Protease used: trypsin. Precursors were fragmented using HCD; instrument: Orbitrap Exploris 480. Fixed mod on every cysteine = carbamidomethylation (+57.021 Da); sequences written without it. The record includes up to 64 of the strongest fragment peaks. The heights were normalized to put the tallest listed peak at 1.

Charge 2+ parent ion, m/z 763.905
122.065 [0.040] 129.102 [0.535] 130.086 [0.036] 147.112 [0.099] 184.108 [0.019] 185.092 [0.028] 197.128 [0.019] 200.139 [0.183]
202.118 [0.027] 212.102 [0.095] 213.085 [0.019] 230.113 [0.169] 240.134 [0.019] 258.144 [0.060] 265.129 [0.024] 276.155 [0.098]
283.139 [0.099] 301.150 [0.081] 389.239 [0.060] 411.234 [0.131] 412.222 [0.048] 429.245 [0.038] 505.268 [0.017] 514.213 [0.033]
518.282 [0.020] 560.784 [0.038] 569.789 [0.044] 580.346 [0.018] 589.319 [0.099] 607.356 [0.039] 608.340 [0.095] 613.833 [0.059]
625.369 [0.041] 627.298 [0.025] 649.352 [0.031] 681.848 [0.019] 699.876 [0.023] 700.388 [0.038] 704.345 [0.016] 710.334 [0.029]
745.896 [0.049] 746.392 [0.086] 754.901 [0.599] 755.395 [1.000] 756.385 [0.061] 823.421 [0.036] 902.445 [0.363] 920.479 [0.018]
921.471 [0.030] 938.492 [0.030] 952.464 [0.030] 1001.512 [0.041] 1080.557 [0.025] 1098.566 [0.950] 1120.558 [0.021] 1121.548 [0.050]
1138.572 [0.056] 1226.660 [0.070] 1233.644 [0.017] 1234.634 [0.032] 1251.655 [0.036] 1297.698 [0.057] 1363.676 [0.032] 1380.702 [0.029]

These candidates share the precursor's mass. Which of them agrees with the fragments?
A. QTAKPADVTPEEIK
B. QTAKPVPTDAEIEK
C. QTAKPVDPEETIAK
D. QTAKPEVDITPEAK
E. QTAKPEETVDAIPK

It's B: QTAKPVPTDAEIEK. Per candidate, the matched b and y ions number 17 for A, 24 for B, 14 for C, 12 for D and 12 for E.

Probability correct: 0.99
Peak identities:
- y1, 147.112
- y2, 276.155
- y3, 389.239
- y4, 518.282
- y5, 589.319
- y6, 704.345
- y8, 902.445
- y9, 1001.512
- y10, 1098.566
- y11, 1226.660
- y11++, 613.833
- y12, 1297.698
- y12++, 649.352
- y13++, 699.876
- b2, 230.113
- b3, 301.150
- b4, 429.245
- b6, 625.369
- b9, 938.492
- b10++, 505.268
- b11, 1138.572
- b11++, 569.789
- b12, 1251.655
- b13, 1380.702
- y1-H2O, 129.102
- y1-NH3, 130.086
- y2-H2O, 258.144
- y10-H2O, 1080.557
- b2-H2O, 212.102
- b2-NH3, 213.085
- b3-H2O, 283.139
- b4-H2O, 411.234
- b4-NH3, 412.222
- b6-H2O, 607.356
- b6-NH3, 608.340
- b9-H2O, 920.479
- b9-NH3, 921.471
- b11-H2O, 1120.558
- b11-NH3, 1121.548
- b11-H2O++, 560.784
- b12-H2O, 1233.644
- b12-NH3, 1234.634
- b13-NH3, 1363.676
- b13-H2O++, 681.848
- a2, 202.118
- p-H2O++, 754.901
- p-NH3++, 755.395
- internal PV, 197.128
- internal AK, 200.139
- internal PTDAE, 514.213
- internal PTDAEI, 627.298